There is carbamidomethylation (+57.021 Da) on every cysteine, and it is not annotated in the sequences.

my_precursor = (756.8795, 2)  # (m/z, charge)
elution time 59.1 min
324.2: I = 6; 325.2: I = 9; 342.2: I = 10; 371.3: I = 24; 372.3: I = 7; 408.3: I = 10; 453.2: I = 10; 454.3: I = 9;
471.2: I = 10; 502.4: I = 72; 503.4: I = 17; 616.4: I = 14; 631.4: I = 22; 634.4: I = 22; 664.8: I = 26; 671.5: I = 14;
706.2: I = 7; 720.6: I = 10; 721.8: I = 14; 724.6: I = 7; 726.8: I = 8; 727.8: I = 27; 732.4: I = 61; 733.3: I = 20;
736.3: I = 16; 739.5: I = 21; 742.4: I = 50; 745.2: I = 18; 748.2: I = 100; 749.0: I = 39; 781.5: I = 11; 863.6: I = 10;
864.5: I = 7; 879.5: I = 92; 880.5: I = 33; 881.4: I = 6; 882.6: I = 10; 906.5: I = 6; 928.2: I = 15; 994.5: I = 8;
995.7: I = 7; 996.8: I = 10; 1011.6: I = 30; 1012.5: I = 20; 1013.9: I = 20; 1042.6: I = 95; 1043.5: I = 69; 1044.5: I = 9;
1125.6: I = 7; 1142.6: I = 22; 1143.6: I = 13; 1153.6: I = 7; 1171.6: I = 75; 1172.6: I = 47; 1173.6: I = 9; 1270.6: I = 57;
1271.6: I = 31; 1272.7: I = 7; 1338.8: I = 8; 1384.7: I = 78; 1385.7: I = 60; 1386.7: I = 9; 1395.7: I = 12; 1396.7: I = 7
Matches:
1) KNVEYFTEMPVR (prob. 99%)
Mods: none | Elemental formula: C68H105N17O20S | Monoisotopic mass: 1511.7442 Da | Explained intensity: 74% | Cleavages seen: 10 of 11 | Source protein: Alkaline shock response membrane anchor protein AmaP (NWMN_2088, A0A0H3K9V4) | Residues: 154-165 | Species: Staphylococcus aureus | Precursor neutral mass: 1511.744 Da
Peak identities:
parent-H2O^2+	748.2
y8	1042.6
y7	879.5
y11	1384.7
y9	1171.6
y4	502.4
y8 iso1	1043.5
y6	732.4
y11 iso1	1385.7
y10	1270.6
y9 iso1	1172.6
y7 iso1	880.5
y10 iso1	1271.6
b8	1011.6
y3	371.3
b5	634.4
y5	631.4
b9	1142.6
y6 iso1	733.3
b8 iso1	1012.5
y4 iso1	503.4
b5-H2O	616.4
b9 iso1	1143.6
b6	781.5
b4-H2O	453.2
b3	342.2
b4	471.2
b7	882.6
b3-NH3	325.2
b8-NH3	994.5
b11	1338.8
y9-H2O	1153.6
y3 iso1	372.3
b9-NH3	1125.6
b3-H2O	324.2

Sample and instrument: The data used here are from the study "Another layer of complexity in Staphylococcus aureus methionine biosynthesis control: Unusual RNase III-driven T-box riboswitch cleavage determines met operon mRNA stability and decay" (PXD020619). Species of origin: Staphylococcus aureus subsp. aureus str. Newman. Digestion protease: trypsin. MS/MS fragmentation: CID. The fragment scans are low resolution (about ±0.5 m/z).